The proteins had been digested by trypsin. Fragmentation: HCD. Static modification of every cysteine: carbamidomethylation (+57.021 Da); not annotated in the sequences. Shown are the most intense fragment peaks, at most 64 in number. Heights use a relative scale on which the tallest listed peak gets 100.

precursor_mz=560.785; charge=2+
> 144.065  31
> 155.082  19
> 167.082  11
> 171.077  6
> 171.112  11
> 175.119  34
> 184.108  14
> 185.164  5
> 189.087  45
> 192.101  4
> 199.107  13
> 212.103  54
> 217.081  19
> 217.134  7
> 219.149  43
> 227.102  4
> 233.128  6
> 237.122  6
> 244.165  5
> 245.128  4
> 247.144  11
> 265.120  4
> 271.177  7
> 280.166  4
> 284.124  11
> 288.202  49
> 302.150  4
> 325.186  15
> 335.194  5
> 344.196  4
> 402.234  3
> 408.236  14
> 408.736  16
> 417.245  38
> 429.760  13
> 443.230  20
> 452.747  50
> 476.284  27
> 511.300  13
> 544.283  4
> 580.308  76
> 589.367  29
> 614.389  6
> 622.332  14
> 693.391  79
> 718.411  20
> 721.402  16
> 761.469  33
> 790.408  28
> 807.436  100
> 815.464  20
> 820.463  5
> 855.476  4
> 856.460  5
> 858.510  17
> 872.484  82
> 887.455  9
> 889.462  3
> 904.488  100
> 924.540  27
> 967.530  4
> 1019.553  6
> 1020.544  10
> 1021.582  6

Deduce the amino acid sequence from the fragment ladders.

The precursor at m/z 560.785 with charge 2+ has a neutral mass of 1119.555 Da.

y series, C-terminal end first, starting from the mass of water plus a proton (19.018):
y1 175.119: +156.101 = R
y2 288.202: +113.083 = L/I
y3 417.245: +129.043 = E
y4 580.308: +163.063 = Y
y5 693.391: +113.083 = L/I
y6 807.436: +114.045 = N
y7 904.488: +97.052 = P
Gap between the last y ion and the whole peptide (MH+): 216.07 = a gap, perhaps D + T, or E + S

That gives [gap 216.07]PNLYELR; these steps do not settle the rest. Leu and Ile weigh the same, so both are written L.

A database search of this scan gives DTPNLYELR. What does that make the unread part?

DT accounts for the 216.07 gap (calc. 216.075).
Whole peptide: calculated 1119.556 Da, measured 1119.555.

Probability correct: 99%
Peaks accounted for: 904.488 [y7]; 807.436 [y6]; 693.391 [y5]; 580.308 [y4]; 212.103 [PN internal]; 452.747 [y7++]; 288.202 [y2]; 189.087 [a2]; 417.245 [y3]; 175.119 [y1]; 790.408 [y6-NH3]; 217.081 [b2]; 325.186 [PNL internal]; 184.108 [PN-CO internal]; 199.107 [TP internal]; 171.112 [TP-CO internal]; 887.455 [y7-NH3]; 271.177 [y2-NH3]
Another precursor seems to contribute: VFGPELSTLR, 2+, precursor 559.81. Ions: 247.144 [b2]; 476.284 [y4]; 589.367 [y5]; 718.411 [y6]; 815.464 [y7]; 872.484 [y8]; 1019.553 [y9]